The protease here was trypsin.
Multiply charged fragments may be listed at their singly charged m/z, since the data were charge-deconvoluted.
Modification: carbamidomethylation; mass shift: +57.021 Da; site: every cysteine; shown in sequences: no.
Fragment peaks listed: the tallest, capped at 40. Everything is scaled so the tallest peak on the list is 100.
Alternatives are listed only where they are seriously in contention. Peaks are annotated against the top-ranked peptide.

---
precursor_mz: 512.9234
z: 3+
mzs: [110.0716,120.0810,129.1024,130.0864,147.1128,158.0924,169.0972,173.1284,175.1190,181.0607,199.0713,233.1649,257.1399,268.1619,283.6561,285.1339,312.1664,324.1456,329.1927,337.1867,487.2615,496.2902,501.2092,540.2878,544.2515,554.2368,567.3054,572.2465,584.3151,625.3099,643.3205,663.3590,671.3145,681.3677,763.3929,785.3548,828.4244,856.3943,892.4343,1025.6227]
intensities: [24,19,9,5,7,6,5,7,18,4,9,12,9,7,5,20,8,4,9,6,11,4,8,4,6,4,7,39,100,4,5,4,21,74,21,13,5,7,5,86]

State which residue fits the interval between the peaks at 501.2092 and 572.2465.
Observed 71.0373, residue mass 71.0371, matched to alanine (A).

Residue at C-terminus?
R (arginine).

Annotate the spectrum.
175.12 y_1 +R, 329.19 y_3 +PG, 487.26 y_5 +GT, 584.32 y_6 +P, 681.37 y_7 +P, 285.13 b_2 +HF, 501.21 b_4 +TD, 572.25 b_5 +A, 671.31 b_6 +V, 785.35 b_7 +N, 856.39 b_8 +A, 158.09 y_1-NH3, 312.17 y_3-NH3, 283.66 y_6-H2O(2+), 663.36 y_7-H2O, 554.24 b_5-H2O, 257.14 a_2, 544.25 a_5, 643.32 a_6, 169.10 AP internal, 110.07 imm H, 120.08 imm F

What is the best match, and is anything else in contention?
{"HFTDAVNAPPGTPGR": "99%"}

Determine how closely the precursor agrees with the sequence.
The calculated m/z is 512.9233, so the error is +0.2 ppm.